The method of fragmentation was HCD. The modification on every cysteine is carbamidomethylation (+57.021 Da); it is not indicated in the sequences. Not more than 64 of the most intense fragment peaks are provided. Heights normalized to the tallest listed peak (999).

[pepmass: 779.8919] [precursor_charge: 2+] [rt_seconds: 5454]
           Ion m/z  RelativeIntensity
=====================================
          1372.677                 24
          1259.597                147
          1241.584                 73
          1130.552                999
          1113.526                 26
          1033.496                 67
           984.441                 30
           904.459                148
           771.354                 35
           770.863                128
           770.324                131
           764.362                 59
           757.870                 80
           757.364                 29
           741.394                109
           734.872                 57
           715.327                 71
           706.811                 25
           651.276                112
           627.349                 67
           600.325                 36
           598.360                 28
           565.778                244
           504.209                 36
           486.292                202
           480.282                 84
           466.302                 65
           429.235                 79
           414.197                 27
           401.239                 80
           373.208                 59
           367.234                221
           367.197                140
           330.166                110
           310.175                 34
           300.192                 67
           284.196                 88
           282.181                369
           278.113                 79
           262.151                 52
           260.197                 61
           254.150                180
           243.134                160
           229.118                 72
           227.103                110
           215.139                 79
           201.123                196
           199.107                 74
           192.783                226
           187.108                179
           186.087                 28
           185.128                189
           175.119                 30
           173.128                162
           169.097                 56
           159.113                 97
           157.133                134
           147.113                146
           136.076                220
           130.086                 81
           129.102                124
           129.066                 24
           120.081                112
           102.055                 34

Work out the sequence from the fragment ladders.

Precursor: m/z 779.8919; charge: 2+; neutral mass: 1557.769 Da.

Start at 19.018 (water plus a proton) and follow the y series from the C-terminus:
y1 147.113: +128.095 = K
y2 310.175: +163.062 = Y
y3 367.197: +57.022 = G
y4 480.282: +113.085 = L/I
y5 627.349: +147.067 = F
y6 741.394: +114.045 = N
y7 904.459: +163.065 = Y
y8 1033.496: +129.037 = E
y9 1130.552: +97.056 = P
y10 1259.597: +129.045 = E
y11 1372.677: +113.080 = L/I
Delta (MH+ - last y): 186.10 = a gap that may be S + V (this step gives no order)

b series, read from the N-terminus, beginning at a proton (1.007):
b2 187.108: +186.101 = a gap that may be S + V (this step gives no order)
b3 300.192: +113.084 = L/I
b4 429.235: +129.043 = E

Partial sequence: [186.101 Da]LEPEYNFLGYK. L stands for leucine or isoleucine, which have the same mass.

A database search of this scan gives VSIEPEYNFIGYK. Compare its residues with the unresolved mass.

- VS: calculated 186.100, observed 186.101
Calculated mass 1557.772 Da; observed 1557.769 Da.

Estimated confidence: near certain, 99%
Fragment ions: 147.113: y1, 310.175: y2, 367.197: y3, 480.282: y4, 627.349: y5, 741.394: y6, 904.459: y7, 1033.496: y8, 1130.552: y9, 565.778: y9²⁺, 1259.597: y10, 1372.677: y11, 187.108: b2, 300.192: b3, 429.235: b4, 129.102: y1-H2O, 130.086: y1-NH3, 1113.526: y9-NH3, 1241.584: y10-H2O, 169.097: b2-H2O, 282.181: b3-H2O, 159.113: a2, 401.239: a4, 173.128: SI-CO internal, 199.107: EP-CO internal, 201.123: SI internal, 215.139: IE-CO internal, 227.103: EP internal, 243.134: IE internal, 278.113: YN internal, 330.166: SIE internal, 504.209: PEYN internal, 651.276: PEYNF internal, 764.362: PEYNFI internal, 102.055: imm E, 120.081: imm F, 136.076: imm Y